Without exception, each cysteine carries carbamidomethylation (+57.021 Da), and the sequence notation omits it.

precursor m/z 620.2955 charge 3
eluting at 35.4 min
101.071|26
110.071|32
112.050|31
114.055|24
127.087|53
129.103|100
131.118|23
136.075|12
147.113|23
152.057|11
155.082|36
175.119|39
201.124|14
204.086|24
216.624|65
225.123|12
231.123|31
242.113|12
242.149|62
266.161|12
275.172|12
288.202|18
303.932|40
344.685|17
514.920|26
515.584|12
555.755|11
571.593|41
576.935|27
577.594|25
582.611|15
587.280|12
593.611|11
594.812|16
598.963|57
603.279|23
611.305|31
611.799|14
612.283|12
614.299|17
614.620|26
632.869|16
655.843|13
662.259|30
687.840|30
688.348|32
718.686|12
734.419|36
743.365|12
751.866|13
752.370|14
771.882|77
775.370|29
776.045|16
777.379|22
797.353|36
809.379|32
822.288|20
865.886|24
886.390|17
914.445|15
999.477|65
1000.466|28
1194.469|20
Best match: KHTGIKPFQCPDCDR (probable, 90%)
Modifications: only the fixed ones | Bond coverage: 6 of 14 | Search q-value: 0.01 | Order taken from the database: T3-K6, P7-Q9, P11-D14
Ions assigned: 175.119 y1+; 797.353 y13++; 110.071 Imm-H; 662.259 y5+; 101.071 Imm-Q; 614.620 precursor-NH3+++; 577.594 y14+++; 865.886 y14++; 1194.469 y9+; 822.288 y6+; 614.299 precursor-H2O+++; 266.161 b2+

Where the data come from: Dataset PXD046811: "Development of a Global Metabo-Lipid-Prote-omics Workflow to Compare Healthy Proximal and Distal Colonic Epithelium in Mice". The sample is from Mus musculus. Cleaved with trypsin. The spectra come from Q Exactive HF-X, and fragmentation was by HCD.